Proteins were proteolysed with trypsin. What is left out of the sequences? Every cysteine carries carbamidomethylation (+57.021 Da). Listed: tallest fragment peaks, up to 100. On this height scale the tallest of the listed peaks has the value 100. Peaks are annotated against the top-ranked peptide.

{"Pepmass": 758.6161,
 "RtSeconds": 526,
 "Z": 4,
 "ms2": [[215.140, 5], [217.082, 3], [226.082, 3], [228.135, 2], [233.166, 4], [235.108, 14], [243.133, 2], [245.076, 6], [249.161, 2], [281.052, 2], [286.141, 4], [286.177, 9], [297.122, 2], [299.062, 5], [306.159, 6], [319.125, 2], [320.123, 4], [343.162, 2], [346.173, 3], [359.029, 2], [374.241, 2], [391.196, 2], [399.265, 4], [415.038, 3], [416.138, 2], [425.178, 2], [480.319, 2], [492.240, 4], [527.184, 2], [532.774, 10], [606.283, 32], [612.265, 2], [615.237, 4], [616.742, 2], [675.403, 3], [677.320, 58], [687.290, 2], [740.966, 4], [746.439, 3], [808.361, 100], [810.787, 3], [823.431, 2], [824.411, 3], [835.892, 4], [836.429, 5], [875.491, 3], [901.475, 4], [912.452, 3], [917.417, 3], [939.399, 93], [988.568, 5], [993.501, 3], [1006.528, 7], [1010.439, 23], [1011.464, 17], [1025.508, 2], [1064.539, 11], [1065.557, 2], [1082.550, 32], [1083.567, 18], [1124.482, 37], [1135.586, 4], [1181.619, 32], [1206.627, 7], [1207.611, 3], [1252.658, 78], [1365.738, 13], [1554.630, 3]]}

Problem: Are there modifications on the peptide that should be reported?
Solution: No, nothing to report.

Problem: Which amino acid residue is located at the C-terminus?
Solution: Arginine, R.

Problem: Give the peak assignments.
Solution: 306.159 -> y2 +MR | 492.240 -> y3 +W | 606.283 -> y4 +N | 677.320 -> y5 +A | 808.361 -> y6 +M | 939.399 -> y7 +M | 1010.439 -> y8 +A | 1124.482 -> y9 +N | 286.141 -> b3 +GVE | 823.431 -> b8 | 1082.550 -> b11 +TSA | 1181.619 -> b12 +V | 1252.658 -> b13 +A | 1365.738 -> b14 +L | 917.417 -> y16-NH3++ | 993.501 -> b10-H2O | 1064.539 -> b11-H2O | 532.774 -> b11-H2O++ | 215.140 -> LT internal | 217.082 -> DE-CO internal | 243.133 -> EL internal | 245.076 -> DE internal

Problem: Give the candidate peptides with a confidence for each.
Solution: GVELSSHLTSAVALIGDEQNAMMANWMR
Estimated confidence: 99%